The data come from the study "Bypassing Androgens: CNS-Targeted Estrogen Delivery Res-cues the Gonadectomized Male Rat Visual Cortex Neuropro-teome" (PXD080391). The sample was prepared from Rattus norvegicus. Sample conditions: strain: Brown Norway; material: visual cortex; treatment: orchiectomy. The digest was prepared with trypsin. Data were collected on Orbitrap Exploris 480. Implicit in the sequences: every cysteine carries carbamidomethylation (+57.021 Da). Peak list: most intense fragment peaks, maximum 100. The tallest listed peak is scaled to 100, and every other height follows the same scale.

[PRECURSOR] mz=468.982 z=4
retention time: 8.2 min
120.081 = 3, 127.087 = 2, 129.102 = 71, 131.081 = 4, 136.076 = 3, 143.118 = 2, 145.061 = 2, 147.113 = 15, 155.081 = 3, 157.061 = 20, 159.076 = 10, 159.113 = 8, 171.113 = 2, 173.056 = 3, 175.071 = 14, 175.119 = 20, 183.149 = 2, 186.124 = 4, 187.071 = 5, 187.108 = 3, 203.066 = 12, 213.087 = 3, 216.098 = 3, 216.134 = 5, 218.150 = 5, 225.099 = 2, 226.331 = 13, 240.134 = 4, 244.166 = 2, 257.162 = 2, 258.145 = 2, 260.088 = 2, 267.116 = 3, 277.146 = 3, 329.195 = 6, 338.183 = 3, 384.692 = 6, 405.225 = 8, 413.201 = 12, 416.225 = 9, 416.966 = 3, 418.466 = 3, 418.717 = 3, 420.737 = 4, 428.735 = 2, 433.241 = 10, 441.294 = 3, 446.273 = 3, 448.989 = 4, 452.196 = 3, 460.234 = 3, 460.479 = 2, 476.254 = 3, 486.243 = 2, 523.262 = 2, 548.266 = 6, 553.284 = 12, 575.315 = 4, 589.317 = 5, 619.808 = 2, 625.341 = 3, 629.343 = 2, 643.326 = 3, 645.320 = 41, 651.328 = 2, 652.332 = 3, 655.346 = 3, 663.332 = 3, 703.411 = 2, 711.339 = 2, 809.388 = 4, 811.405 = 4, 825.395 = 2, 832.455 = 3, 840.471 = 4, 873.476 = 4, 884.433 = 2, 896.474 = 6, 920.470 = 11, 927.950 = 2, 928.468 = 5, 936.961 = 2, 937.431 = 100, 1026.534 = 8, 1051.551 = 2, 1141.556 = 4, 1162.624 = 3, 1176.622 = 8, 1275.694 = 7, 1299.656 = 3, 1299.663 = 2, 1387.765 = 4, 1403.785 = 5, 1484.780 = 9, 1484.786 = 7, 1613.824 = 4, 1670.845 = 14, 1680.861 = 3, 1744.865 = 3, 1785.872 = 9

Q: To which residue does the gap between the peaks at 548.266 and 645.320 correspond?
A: For a gap of 97.054, the match is proline (P), with residue mass 97.053.

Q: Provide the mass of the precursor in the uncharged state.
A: 1871.899 Da, from (m/z − 1.00728) × 4.

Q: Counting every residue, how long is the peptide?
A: It has 18 residues.

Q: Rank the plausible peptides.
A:
1. SDGEGKRPGESKPDSQAK (0.99)

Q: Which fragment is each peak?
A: y1-18 = 129.102; y1 = 147.113; a2 = 175.071; b2 = 203.066; y2 = 218.150; b3 = 260.088; y16^4+ = 418.466; y16^4+ 13C = 418.717; y4 = 433.241; y9-18^2+ = 486.243; y5 = 548.266; y6 = 645.320; b13^2+ = 663.332; b8-18 = 809.388; precursor^2+ = 936.961; y12 = 1299.663; y14 = 1484.780; y15 = 1613.824; y16 = 1670.845; y17 = 1785.872
Looks chimeric with: LGSQHSPGR, charge 2, m/z 469.74; its peaks: b2 = 171.113; y1 = 175.119; b3 = 258.145; y3 = 329.195; y4 = 416.225; b5 = 523.262; y5 = 553.284; y8 = 825.395